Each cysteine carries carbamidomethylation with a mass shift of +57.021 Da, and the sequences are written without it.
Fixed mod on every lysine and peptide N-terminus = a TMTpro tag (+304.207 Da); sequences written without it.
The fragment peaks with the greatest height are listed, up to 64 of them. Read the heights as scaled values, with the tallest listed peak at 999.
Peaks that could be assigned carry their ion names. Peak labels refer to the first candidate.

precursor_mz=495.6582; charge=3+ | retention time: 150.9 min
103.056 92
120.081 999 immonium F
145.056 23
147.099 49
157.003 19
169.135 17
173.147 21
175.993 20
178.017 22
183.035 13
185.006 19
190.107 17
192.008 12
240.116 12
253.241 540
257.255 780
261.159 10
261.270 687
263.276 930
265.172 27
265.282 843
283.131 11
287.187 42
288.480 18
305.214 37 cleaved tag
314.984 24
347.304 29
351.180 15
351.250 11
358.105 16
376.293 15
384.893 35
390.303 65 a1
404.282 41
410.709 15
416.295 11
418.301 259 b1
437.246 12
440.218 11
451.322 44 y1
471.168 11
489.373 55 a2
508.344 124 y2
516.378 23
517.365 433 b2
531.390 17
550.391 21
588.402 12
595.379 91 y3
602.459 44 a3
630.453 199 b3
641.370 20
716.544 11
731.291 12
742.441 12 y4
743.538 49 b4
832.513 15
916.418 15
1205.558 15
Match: LVLIFSGK 0.50; else LVLLFSGK 0.50
Measured neutral mass: 1483.953 Da

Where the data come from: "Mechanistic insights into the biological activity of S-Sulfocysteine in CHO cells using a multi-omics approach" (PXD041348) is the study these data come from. Species: Cricetulus griseus. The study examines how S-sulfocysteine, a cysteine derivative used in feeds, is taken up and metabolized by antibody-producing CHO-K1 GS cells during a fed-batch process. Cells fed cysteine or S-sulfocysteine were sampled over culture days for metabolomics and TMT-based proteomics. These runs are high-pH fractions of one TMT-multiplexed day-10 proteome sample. Sample details: run type: fraction series; strain: CHO-K1 GS; material: cells; extract: tryptic peptides, high pH reversed-phase fraction; fraction: fraction 4. Digestion of the proteins employed trypsin. MS instrument: timsTOF Pro.